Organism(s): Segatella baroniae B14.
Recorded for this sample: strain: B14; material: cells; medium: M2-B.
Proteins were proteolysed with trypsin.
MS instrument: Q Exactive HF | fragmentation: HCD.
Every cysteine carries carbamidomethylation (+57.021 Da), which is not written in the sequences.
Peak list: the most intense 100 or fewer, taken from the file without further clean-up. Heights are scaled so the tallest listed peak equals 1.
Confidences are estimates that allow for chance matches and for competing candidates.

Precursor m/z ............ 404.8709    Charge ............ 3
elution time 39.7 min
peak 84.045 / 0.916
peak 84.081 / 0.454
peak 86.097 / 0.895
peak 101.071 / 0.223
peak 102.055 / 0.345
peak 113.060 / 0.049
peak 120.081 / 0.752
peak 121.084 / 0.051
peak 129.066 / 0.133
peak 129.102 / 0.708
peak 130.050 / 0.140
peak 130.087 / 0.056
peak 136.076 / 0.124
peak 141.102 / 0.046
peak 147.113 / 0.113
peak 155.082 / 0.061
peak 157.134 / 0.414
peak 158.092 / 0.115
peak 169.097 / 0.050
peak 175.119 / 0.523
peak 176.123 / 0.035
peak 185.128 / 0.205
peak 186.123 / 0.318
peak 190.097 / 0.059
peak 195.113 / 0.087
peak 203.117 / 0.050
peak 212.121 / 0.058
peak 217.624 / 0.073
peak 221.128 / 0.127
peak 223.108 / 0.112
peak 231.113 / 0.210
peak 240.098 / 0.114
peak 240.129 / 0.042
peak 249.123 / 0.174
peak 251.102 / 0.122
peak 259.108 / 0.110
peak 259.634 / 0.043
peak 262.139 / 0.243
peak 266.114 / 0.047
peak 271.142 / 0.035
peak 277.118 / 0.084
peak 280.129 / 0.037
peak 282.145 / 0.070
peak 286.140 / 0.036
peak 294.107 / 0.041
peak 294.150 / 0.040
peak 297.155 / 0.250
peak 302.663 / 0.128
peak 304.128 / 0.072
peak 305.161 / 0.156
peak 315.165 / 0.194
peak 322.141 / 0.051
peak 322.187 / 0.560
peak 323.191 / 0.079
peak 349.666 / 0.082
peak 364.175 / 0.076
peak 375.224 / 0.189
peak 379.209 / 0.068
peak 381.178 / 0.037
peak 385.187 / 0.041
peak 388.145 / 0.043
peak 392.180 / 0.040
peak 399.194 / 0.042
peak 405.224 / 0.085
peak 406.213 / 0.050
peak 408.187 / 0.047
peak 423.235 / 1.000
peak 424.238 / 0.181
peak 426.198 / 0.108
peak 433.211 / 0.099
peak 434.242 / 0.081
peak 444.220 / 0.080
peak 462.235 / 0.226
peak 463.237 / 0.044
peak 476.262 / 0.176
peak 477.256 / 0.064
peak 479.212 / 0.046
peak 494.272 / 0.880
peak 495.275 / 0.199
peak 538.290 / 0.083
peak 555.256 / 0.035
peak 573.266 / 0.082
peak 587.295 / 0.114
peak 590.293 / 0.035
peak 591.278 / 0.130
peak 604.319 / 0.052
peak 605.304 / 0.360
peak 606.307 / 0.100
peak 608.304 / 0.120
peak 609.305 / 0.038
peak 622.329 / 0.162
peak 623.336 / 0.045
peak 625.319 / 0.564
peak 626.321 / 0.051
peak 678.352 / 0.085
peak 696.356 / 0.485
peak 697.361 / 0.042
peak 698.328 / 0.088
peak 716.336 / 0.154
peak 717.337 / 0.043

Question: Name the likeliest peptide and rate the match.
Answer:
1) GKEFEQATFR: almost certain, 99%

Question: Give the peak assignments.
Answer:
84.045  imm E-H2O
84.081  imm K-NH3
101.071  imm Q
102.055  imm E
120.081  imm F
121.084  imm F isotope
158.092  y1-NH3
169.097  b2-NH3
175.119  y1
176.123  y1 isotope
186.123  b2
203.117  y3-H2O++
212.121  y3++
223.108  b4-NH3++
297.155  b3-H2O
302.663  y5-H2O++
305.161  y2-NH3
315.165  b3
322.187  y2
323.191  y2 isotope
399.194  precursor-NH3+++
405.224  y3-H2O
423.235  y3
424.238  y3 isotope
434.242  a4
444.220  b4-H2O
462.235  b4
463.237  b4 isotope
476.262  y4-H2O
494.272  y4
495.275  y4 isotope
573.266  b5-H2O
591.278  b5
604.319  y5-H2O
605.304  y5-NH3
606.307  y5-NH3 isotope
622.329  y5
623.336  y5 isotope
Probable second peptide in the scan: LASYLDK [z=2] - y1 147.113, b2 185.128, y2 262.139, y3 375.224, y4 538.290, y5 625.319, y6 696.356